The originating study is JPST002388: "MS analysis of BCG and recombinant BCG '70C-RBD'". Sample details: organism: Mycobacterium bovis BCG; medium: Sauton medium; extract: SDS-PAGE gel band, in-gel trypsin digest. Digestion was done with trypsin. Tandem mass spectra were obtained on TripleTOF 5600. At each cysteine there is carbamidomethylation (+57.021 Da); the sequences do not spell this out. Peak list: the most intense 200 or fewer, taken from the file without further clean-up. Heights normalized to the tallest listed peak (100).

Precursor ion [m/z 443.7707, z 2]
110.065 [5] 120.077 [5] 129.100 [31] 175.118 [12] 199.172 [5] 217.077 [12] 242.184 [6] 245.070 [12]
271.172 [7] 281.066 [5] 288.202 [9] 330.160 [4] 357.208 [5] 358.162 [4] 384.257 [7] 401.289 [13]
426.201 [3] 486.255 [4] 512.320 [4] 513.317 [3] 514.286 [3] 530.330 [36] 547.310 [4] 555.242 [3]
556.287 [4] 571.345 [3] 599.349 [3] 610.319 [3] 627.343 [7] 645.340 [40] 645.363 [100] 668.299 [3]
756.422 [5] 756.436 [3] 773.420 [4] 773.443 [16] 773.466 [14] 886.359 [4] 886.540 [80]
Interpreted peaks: 175.118 is y1, 288.202 is y2, 401.289 is y3, 530.330 is y4, 645.363 is y5, 773.443 is y6, 242.184 is b2, 357.208 is b3, 486.255 is b4, 599.349 is b5, 271.172 is y2-NH3, 384.257 is y3-NH3, 512.320 is y4-H2O, 627.343 is y5-H2O, 756.422 is y6-NH3, 571.345 is a5, 886.540 is precursor, 358.162 is int(DEL)
Peptide call: LKDELLR
ID confidence: confident, 99%
PTMs: none
Elemental formula: C39H71N11O12
Mass error: -1.7 ppm
Intensity explained: 66%
Cleavages seen: 6 of 6
Neutral mass: 885.527 Da
Order taken from the database: none